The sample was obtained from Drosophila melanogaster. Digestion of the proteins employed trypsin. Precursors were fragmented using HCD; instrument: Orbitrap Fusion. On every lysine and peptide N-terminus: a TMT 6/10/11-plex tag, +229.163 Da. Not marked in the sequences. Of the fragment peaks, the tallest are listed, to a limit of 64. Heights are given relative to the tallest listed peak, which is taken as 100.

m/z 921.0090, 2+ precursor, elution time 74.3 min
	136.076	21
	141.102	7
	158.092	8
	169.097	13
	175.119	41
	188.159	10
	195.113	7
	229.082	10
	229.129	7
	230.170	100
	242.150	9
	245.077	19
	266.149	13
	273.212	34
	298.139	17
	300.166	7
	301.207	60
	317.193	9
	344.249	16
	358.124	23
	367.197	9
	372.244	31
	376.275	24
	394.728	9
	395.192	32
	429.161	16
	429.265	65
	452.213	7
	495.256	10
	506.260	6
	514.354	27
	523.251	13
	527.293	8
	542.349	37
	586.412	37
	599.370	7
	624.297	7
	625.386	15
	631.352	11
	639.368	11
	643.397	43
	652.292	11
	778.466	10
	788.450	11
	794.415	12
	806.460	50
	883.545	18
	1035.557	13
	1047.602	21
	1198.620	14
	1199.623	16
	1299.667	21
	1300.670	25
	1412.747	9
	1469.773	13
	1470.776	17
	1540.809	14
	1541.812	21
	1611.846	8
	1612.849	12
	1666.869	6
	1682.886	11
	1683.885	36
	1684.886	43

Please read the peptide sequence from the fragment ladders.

The precursor at m/z 921.0090 with charge 2+ has a neutral mass of 1840.003 Da.

The y-ion series, read from the C-terminus, with a start of 19.018 (water plus a proton):
y1 175.119: +156.101 = R
y3 317.193: +142.074 = possibly A + A
y? 631.352: +314.159 = a gap that this step does not resolve
y? 794.415: +163.063 = Y
y? 1035.557: +241.142 = a gap consistent with L/I + Q
y? 1198.620: +163.063 = Y
y? 1299.667: +101.047 = T
y? 1412.747: +113.080 = L/I
y? 1469.773: +57.026 = G
y? 1540.809: +71.036 = A
How far from the last y ion to MH+? 300.20 = A with the terminal +229.16

The b ions, taken from the N-terminus, build up from a proton (1.007):
b1 301.207: +300.200 = A with the terminal +229.16
b2 372.244: +71.037 = A
b3 429.265: +57.021 = G
b4 542.349: +113.084 = L/I
b5 643.397: +101.048 = T
b6 806.460: +163.063 = Y
b8 1047.602: +241.142 = a gap consistent with L/I + Q

Sequence with mass gaps: AAGLTY<gap 241.142>Y<gap 314.159><gap 142.074>R. Any L could be I.

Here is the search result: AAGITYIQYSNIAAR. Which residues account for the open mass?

Gap 241.142 -> IQ (241.143)
Gap 314.159 -> SNI (314.159)
Gap 142.074 -> AA (142.074)
Its calculated mass is 1840.005 Da, and the precursor gives 1840.003.

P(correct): 99%
Assigned peaks:
175.12,y1
317.19,y3
631.35,y6
794.42,y7
1035.56,y9
1198.62,y10
1299.67,y11
1412.75,y12
1469.77,y13
1540.81,y14
301.21,b1
372.24,b2
429.27,b3
542.35,b4
643.40,b5
806.46,b6
1047.60,b8
158.09,y1-NH3
229.13,y2-NH3
300.17,y3-NH3
527.29,y5-NH3
625.39,b5-H2O
788.45,b6-H2O
273.21,a1
344.25,a2
514.35,a4
778.47,a6
242.15,internal IQ
506.26,internal TYIQ
136.08,Y immonium
230.17,intact tag
1199.62,y10 M+1
1300.67,y11 M+1
1470.78,y13 M+1
1541.81,y14 M+1